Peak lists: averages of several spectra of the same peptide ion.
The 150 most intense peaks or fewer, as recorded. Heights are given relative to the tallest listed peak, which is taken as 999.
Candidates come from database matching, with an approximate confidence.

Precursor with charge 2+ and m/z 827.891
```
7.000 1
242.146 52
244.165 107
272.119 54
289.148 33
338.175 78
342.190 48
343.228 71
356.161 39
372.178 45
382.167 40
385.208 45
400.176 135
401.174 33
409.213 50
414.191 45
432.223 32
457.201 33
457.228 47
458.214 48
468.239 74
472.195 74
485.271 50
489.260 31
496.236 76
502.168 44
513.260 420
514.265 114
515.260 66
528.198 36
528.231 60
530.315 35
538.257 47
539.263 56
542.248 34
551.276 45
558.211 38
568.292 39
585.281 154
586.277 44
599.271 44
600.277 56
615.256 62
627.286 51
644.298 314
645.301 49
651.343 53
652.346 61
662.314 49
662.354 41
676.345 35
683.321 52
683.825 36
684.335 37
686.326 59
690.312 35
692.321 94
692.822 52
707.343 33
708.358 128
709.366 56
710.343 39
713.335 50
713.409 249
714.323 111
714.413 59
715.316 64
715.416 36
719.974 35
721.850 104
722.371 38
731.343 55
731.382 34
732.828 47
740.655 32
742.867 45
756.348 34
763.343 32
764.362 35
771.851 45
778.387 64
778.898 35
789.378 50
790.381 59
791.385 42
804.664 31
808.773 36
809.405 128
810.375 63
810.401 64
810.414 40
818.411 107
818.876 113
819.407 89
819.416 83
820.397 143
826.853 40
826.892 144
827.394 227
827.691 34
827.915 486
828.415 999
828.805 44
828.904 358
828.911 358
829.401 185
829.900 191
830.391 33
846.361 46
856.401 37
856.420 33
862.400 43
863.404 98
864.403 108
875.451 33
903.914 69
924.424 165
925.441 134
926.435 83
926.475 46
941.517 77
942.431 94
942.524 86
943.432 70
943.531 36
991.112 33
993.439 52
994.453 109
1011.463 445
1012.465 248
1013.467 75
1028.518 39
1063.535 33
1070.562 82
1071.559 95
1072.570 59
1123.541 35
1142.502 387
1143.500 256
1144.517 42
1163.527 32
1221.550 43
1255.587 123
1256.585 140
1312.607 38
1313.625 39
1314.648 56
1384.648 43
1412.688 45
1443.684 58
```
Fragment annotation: 242.146 int. QL | 272.119 b3 | 338.175 y2 | 372.178 a4 | 382.167 b4-H2O | 400.176 b4 | 401.174 b4 isotope | 409.213 y3 | 485.271 a5 | 496.236 b5-NH3 | 513.260 b5 | 514.265 b5 isotope | 515.260 b5 2nd isotope | 538.257 y4 | 627.286 b6-NH3 | 644.298 b6 | 645.301 b6 isotope | 651.343 y5 | 683.321 y12-H2O++ | 683.825 y12-H2O++ isotope | 684.335 y12-H2O++ 2nd isotope | 692.321 y12++ | 692.822 y12++ isotope | 708.358 y6 | 709.366 y6 isotope | 713.335 b7-H2O | 731.343 b7 | 790.381 y14-H2O++ | 809.405 y7 | 810.401 y7 isotope | 810.414 y7 isotope | 818.876 parent-H2O++ | 846.361 b8 | 924.424 y8 | 925.441 y8 isotope | 926.435 y8 2nd isotope | 993.439 y9-H2O | 994.453 y9-NH3 | 1011.463 y9 | 1012.465 y9 isotope | 1013.467 y9 2nd isotope | 1142.502 y10 | 1143.500 y10 isotope | 1144.517 y10 2nd isotope | 1255.587 y11 | 1256.585 y11 isotope
Potential peptides:
* GDVQLMSDTGLEAYR, probability 99%
Modifications: none; Chemical formula: C69H111N19O26S; Calculated monoisotopic mass: 1653.7668 Da; Share of listed intensity explained: 38%

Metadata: This sample is of Zea mays origin. Peptide fragmentation: CID.